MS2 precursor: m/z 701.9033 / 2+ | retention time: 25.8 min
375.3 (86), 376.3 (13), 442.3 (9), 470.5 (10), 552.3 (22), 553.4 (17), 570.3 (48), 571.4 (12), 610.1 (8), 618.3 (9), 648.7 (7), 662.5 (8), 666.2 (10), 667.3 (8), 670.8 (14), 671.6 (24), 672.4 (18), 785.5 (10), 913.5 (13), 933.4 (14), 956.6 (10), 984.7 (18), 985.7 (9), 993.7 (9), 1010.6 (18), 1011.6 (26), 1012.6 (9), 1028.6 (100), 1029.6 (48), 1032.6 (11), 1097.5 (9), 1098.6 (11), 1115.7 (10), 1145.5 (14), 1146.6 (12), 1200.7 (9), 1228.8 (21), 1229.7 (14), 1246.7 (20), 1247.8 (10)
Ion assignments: 375.3 [y3 +SIR], 618.3 [y5 +QD], 933.4 [y8 +TTL], 1032.6 [y9 +V], 1145.5 [y10 +I], 1246.7 [y11 +T], 571.4 [b5], 785.5 [b7 +TL], 913.5 [b8 +Q], 1028.6 [b9 +D], 1115.7 [b10 +S], 1010.6 [b9-H2O], 1011.6 [b9-NH3], 1097.5 [b10-H2O], 1098.6 [b10-NH3], 442.3 [a4], 1200.7 [a11], 376.3 [y3 iso1], 1012.6 [b9-NH3 iso1], 1029.6 [b9 iso1], 1146.6 [y10 iso1], 1247.8 [y11 iso1]
Assignment: RTIVTTLQDSIR (prob. 0.99)
Elemental formula: C59H107N19O20; Error: -1.4 ppm; Intensity explained: 63%; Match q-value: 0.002; Cleavage: one end was not made by the enzyme; Residues whose order the peaks leave open: T6-L7, I11-R12

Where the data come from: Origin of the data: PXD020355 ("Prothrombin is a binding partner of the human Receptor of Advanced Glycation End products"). In terms of species, the sample is from Homo sapiens. The study searched for new binding partners of the receptor for advanced glycation end products (RAGE) in human plasma. It used pull-down assays with the RAGE ectodomain, separated the bound proteins by SDS-PAGE, and identified excised gel bands by LC-MS/MS. Each run is one gel spot or band from a pull-down experiment. Experimental condition: material: plasma; extract: pull-down eluate, SDS-PAGE gel band, trypsin and chymotrypsin in-gel digest; fraction: gel spot 35. Enzyme used for proteolysis: chymotrypsin. Setup: LTQ Orbitrap, CID. Fragment masses are of low resolution, good to about 0.5 m/z.